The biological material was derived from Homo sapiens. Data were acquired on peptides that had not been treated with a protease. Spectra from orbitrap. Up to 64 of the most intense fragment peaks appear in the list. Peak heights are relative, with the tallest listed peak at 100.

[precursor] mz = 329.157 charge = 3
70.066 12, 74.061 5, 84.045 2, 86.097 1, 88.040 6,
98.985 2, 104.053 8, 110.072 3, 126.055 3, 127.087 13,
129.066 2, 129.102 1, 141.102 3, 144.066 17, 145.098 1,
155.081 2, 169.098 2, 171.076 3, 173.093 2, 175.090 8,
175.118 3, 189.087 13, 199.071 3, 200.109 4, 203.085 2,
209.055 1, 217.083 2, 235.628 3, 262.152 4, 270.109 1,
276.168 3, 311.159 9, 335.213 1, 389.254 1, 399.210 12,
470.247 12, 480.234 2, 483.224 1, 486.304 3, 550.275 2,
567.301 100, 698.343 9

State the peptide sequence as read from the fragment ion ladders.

From precursor m/z 329.157 and charge 3+, the neutral mass comes to 984.449 Da.

y ladder as read from the C-terminus, with water plus a proton (19.018) as the base:
y1 175.118: +156.100 = R
y2 262.152: +87.034 = S
y3 399.210: +137.058 = H
y4 470.247: +71.037 = A
y5 567.301: +97.054 = P
y6 698.343: +131.042 = M
The gap from the last y ion to the whole peptide (MH+) is 287.11, which corresponds to perhaps T + W (order unknown)

What the steps support is <gap 287.11>MPAHSR; they leave the rest open.

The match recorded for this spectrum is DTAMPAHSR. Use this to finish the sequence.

Gap 287.11 -> DTA (287.112)
Its calculated mass is 984.445 Da, and the precursor gives 984.449.

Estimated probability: 99%
Annotated peaks:
70.066: immonium P
74.061: immonium T
88.040: a1
104.053: immonium M
110.072: immonium H
141.102: int PA-28
145.098: int TA-28
155.081: int TA-18
169.098: int PA
173.093: int TA
175.090: int AM-28
175.118: y1
189.087: a2
199.071: b2-18
200.109: y3^2
203.085: int AM
217.083: b2
235.628: y4^2
262.152: y2
270.109: b3-18
399.210: y3
470.247: y4
550.275: y5-17
567.301: y5
698.343: y6